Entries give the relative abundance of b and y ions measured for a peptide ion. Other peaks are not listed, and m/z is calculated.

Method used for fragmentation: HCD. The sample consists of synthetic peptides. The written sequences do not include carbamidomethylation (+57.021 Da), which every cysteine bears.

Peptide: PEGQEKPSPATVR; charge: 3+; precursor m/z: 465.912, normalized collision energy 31
855.505(10) y8|727.410(100) y7|669.320(13) b6|649.839(61) y12++|630.357(24) y6|585.317(66) y11++|543.325(60) y5|541.225(14) b5|446.272(10) y4|427.206(8) b8++
412.183(13) b4|383.690(8) b7++|364.208(25) y7++|284.124(11) b3|272.166(32) y5++|227.103(29) b2|175.119(16) y1

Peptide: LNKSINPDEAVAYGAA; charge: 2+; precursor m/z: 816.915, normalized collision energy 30
1415.717(13) b13|1252.653(100) b12|1181.616(55) b11|1082.548(78) b10|1011.511(20) b9|963.442(23) y10|772.391(21) b15++|736.873(19) b14++|708.362(11) b13++|670.388(86) b6
626.830(46) b12++|591.312(50) b11++|556.345(27) b5|541.777(91) b10++|506.259(31) b9++|452.214(27) y5|443.261(24) b4|381.177(77) y4|356.229(14) b3|228.134(22) b2
218.114(50) y3|161.092(57) y2

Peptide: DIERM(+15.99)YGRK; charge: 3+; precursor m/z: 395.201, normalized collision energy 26
670.334(1) y5|661.297(1) b5|534.785(6) y8++|523.299(3) y4|519.245(1) b8++|514.262(1) b4|478.243(100) y7++|413.721(11) y6++|360.235(4) y3|335.671(1) y5++
331.152(1) b5++|303.214(1) y2|262.153(1) y4++|257.635(1) b4++|229.118(5) b2|147.113(1) y1

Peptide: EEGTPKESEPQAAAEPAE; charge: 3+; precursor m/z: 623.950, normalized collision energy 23
1554.692(2) b15|1425.649(2) b14|1354.612(2) b13|1283.575(3) b12|1212.538(2) b11|987.427(16) b9|883.416(3) y9|861.894(13) b17++|826.376(5) b16++|777.850(52) b15++
727.344(5) y14++|713.328(32) b14++|678.818(3) y13++|677.810(39) b13++|658.304(4) y7|642.291(23) b12++|606.773(10) b11++|587.267(3) y6|516.230(2) y5|445.193(7) y4
417.162(8) b4|316.150(100) y3|259.092(6) b2|219.098(14) y2|148.060(59) y1

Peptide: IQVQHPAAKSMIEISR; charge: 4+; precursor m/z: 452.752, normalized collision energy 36
1202.656(23) y11|1105.603(11) y10|1034.566(21) y9|963.529(18) y8|835.434(97) y7|817.440(11) b15++|748.402(36) y6|734.390(3) y13++|670.361(3) y12++|617.362(82) y5
601.832(43) y11++|553.305(7) y10++|517.787(7) y9++|504.278(100) y4|482.268(7) y8++|447.243(12) y12+++|375.235(58) y3|341.218(3) b3|262.151(20) y2|242.150(26) b2
175.119(28) y1

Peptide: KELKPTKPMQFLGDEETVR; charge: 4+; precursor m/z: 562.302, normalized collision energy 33
918.453(10) y8|874.438(3) y15++|825.519(3) b7|805.369(100) y7|748.347(21) y6|721.415(6) b12++|664.873(26) b11++|658.340(3) b17+++|633.320(38) y5|597.293(2) y10++
591.339(10) b10++|527.310(6) b9++|504.278(43) y4|499.324(19) b4|481.279(2) b12+++|443.585(4) b11+++|413.263(2) b7++|375.235(47) y3|371.229(13) b3|274.187(18) y2
258.145(4) b2|175.119(59) y1

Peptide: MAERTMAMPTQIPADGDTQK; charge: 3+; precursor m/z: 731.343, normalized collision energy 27
1361.637(9) b12|1270.627(2) y12|1248.553(11) b11|1173.575(1) y11|1120.495(4) b10|1072.527(2) y10|944.468(8) y9|922.394(49) b8|831.384(100) y8|791.354(11) b7
734.332(6) y7|720.317(2) b6|701.338(1) y13++|681.322(8) b12++|663.294(6) y6|635.817(6) y12++|624.780(7) b11++|560.751(6) b10++|548.267(7) y5|510.227(2) b9++
491.246(1) y4|488.229(1) b4|472.738(4) y9++|461.701(2) b8++|416.196(41) y8++|396.181(1) b7++|376.219(4) y3|275.171(1) y2|203.085(1) b2|147.113(1) y1

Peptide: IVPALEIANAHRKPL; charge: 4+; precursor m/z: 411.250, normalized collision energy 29
906.527(11) y8|835.490(10) y7|721.447(8) y6|666.891(33) y12++|650.410(19) y5|631.372(33) y11++|623.376(7) b6|574.830(39) y10++|513.351(8) y4|510.309(77) y9++
510.303(77) y14+++|494.334(13) b5|477.281(33) y13+++|453.767(100) y8++|418.248(27) y7++|381.250(22) b4|361.227(9) y6++|357.250(7) y3|325.708(8) y5++|310.213(13) b3
229.155(49) y2|213.160(25) b2|132.102(22) y1

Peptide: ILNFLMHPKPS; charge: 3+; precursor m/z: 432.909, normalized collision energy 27
1070.545(4) y9|956.502(23) y8|869.470(8) b7|809.434(56) y7|696.350(43) y6|592.318(77) y10++|565.309(26) y5|535.776(92) y9++|488.287(6) b4|478.755(31) y8++
428.250(62) y4|405.221(21) y7++|348.679(7) y6++|341.218(3) b3|331.198(10) y3|283.158(7) y5++|227.175(32) b2|203.103(100) y2

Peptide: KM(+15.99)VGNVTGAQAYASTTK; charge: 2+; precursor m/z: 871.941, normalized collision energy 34
1467.744(31) y15|1368.675(38) y14|1311.654(14) y13|1307.641(3) b13|1236.604(5) b12|1197.611(27) y12|1098.543(100) y11|1073.541(14) b11|1002.504(9) b10|997.495(52) y10
940.473(13) y9|874.445(6) b9|869.436(17) y8|803.408(6) b8|746.387(7) b7|741.378(32) y7|670.341(40) y6|645.339(12) b6|618.806(5) b12++|546.270(8) b5
537.274(17) b11++|507.277(44) y5|501.755(12) b10++|437.726(4) b9++|436.240(55) y4|432.228(4) b4|375.206(11) b3|349.208(28) y3|276.138(19) b2|248.160(34) y2
147.113(22) y1